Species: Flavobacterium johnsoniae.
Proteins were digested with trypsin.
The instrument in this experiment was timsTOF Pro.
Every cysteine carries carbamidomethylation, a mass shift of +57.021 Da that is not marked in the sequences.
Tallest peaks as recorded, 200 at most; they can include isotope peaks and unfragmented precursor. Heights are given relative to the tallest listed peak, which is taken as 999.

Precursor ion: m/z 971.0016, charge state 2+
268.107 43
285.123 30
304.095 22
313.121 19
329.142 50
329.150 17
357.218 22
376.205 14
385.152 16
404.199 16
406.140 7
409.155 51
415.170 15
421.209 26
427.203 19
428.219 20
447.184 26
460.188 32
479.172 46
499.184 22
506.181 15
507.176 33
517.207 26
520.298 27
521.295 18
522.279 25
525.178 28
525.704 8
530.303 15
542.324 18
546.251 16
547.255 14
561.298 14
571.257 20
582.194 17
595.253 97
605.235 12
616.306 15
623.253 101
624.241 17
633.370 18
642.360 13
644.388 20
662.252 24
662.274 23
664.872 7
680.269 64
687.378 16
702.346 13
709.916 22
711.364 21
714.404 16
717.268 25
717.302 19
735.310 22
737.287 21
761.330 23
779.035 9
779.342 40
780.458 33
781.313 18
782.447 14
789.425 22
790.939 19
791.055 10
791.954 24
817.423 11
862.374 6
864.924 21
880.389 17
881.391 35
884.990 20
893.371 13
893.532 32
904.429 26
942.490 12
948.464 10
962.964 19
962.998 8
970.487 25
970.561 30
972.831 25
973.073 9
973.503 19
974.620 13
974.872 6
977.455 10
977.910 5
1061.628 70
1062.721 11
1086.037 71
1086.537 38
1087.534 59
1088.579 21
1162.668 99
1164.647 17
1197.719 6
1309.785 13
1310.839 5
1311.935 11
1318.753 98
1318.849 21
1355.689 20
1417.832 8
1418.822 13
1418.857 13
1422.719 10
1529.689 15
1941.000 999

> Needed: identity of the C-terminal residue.
K = lysine.

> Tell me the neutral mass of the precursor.
The m/z less the proton mass (1.00728), all multiplied by 2, is 1939.989 Da.

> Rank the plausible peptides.
1. GDGMYVGVTPALFINMKK, probability 0.99

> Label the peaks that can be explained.
p	1941.000
b(6)	623.253
y(10)	1162.668
y(12)	1318.753
a(6)	595.253
y(9)	1061.628
b(7)	680.269
b(8)	779.342
y(6)	780.458
y(7)	893.532
y(4)	520.298
b(7)-H2O	662.252
b(8)-H2O	761.330
internal DGM	304.095
y(16)++	884.990
y(14)++	790.939
y(5)	633.370
b(9)	880.389
b(5)-H2O	506.181
y(14)-NH3++	782.447
b(6)-H2O	605.235
y(17)++	942.490
b(10)	977.455
y(13)	1417.832
b(9)-H2O	862.374

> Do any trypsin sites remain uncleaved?
Cleavage was missed after K17, for a total of 1.

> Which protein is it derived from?
Outer membrane protein beta-barrel domain-containing protein (SAMN05444388_101417, O30488), residues 133 to 150.

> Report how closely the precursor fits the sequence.
Taking 971.0023 as the calculated m/z, the error equals -0.7 ppm.